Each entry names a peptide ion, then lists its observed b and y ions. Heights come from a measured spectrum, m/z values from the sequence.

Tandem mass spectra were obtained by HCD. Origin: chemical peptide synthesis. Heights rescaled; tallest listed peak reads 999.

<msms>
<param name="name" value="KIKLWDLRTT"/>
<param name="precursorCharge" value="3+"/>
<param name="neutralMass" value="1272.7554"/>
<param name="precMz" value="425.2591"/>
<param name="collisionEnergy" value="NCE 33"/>
<mz>120.066 221.113 242.186 370.281 377.214 392.739 396.206 483.365 490.298 516.795 573.338 605.325 791.405 904.489 1032.584</mz>
<h>66 44 263 22 198 11 22 33 999 307 198 911 439 505 22</h>
<assignment>"y1+" "y2+" "b2+" "b3+" "y3+" "b6++" "y6++" "b4+" "y4+" "y8++" "y9++" "y5+" "y6+" "y7+" "y8+"</assignment>
</msms>

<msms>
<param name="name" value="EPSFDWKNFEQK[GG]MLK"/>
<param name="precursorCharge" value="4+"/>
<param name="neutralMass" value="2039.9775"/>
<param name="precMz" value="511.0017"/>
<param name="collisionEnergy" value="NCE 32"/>
<mz>147.113 227.103 260.197 391.237 489.259 519.276 576.624 633.375 637.986 640.345 733.385 761.434 790.898 864.432 890.476 1037.545 1151.588</mz>
<h>879 40 539 490 140 70 90 689 70 529 719 440 999 90 250 170 290</h>
<assignment>"y1+" "b2+" "y2+" "y3+" "y10+++" "y7++" "y12+++" "y4+" "y14+++" "y9++" "y10++" "y5+" "y11++" "y12++" "y6+" "y7+" "y8+"</assignment>
</msms>

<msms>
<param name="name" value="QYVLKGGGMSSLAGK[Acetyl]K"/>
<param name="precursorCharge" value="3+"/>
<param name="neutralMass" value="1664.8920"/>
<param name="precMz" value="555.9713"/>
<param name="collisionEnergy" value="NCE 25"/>
<mz>147.113 223.142 279.684 292.129 317.218 323.200 366.716 374.240 391.198 445.277 511.260 517.769 554.776 558.361 581.816 638.358 645.393 687.892 732.425 769.424 1034.530</mz>
<h>140 20 70 120 40 50 90 440 50 999 20 20 10 290 230 300 310 519 320 70 60</h>
<assignment>"y1+" "y4++" "y5++" "b2+" "y2+" "y6++" "y7++" "y3+" "b3+" "y4+" "b10++" "y11++" "b11++" "y5+" "y12++" "y13++" "y6+" "y14++" "y7+" "y15++" "y11+"</assignment>
</msms>

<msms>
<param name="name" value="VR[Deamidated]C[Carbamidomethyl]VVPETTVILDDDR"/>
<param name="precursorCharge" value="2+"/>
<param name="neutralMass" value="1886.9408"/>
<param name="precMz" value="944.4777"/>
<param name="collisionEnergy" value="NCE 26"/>
<mz>175.119 257.161 290.146 405.173 417.191 516.260 520.200 615.328 633.284 637.317 686.851 746.368 816.401 845.436 946.484 1047.532 1176.574 1273.627 1372.695 1471.764 1631.795</mz>
<h>10 160 20 20 110 180 20 130 50 10 10 40 10 20 20 20 10 999 160 50 90</h>
<assignment>"y1+" "b2+" "y2+" "y3+" "b3+" "b4+" "y4+" "b5+" "y5+" "y11++" "y12++" "y6+" "y14++" "y7+" "y8+" "y9+" "y10+" "y11+" "y12+" "y13+" "y14+"</assignment>
</msms>

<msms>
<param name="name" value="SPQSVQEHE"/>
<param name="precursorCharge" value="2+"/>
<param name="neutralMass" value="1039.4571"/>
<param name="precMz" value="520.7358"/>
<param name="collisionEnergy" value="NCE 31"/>
<mz>185.092 285.119 313.151 414.162 477.220 542.221 641.289 728.321 856.380</mz>
<h>280 509 170 150 999 210 230 999 370</h>
<assignment>"b2+" "y2+" "b3+" "y3+" "y8++" "y4+" "y5+" "y6+" "y7+"</assignment>
</msms>

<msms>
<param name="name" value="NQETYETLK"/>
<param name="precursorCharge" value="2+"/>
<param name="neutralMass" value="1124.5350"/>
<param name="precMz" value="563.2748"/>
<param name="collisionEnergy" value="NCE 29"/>
<mz>147.113 243.109 260.197 361.245 372.151 377.703 473.199 490.287 506.253 653.350 754.398 883.441 1011.499</mz>
<h>190 440 130 270 130 20 20 250 20 350 759 999 20</h>
<assignment>"y1+" "b2+" "y2+" "y3+" "b3+" "y6++" "b4+" "y4+" "y8++" "y5+" "y6+" "y7+" "y8+"</assignment>
</msms>